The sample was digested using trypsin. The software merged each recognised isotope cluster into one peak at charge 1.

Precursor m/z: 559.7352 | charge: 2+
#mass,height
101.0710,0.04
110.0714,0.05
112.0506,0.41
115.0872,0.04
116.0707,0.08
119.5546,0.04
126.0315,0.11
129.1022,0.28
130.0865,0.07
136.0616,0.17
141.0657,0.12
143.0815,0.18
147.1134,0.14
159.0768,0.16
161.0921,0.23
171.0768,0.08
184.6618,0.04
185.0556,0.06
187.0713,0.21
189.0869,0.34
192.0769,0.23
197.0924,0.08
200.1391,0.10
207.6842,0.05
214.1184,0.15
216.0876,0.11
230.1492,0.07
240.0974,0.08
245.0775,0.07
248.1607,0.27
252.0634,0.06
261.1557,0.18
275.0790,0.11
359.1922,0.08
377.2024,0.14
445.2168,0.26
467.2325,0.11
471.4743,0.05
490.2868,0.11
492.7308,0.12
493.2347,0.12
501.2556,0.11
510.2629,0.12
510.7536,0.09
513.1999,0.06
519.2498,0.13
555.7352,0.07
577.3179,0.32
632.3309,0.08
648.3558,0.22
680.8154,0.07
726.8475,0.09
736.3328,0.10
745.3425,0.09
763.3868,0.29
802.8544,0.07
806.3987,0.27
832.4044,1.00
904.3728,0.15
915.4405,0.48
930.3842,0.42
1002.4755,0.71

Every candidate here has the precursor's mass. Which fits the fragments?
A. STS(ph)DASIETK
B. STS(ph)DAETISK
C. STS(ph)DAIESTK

A
Totals of matched b and y ions: 9 for A, 6 for B and 7 for C.

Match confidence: very high, 99%
What each peak is: y1-H2O = 129.1022, y1-NH3 = 130.0865, y1 = 147.1134, a2 = 161.0921, b2-H2O = 171.0768, b2 = 189.0869, y2-H2O = 230.1492, y2 = 248.1607, y3-H2O = 359.1922, y3 = 377.2024, y9-H3PO4^2+ = 467.2325, y4 = 490.2868, y5 = 577.3179, y6 = 648.3558, y7 = 763.3868, y8-H3PO4 = 832.4044, y8 = 930.3842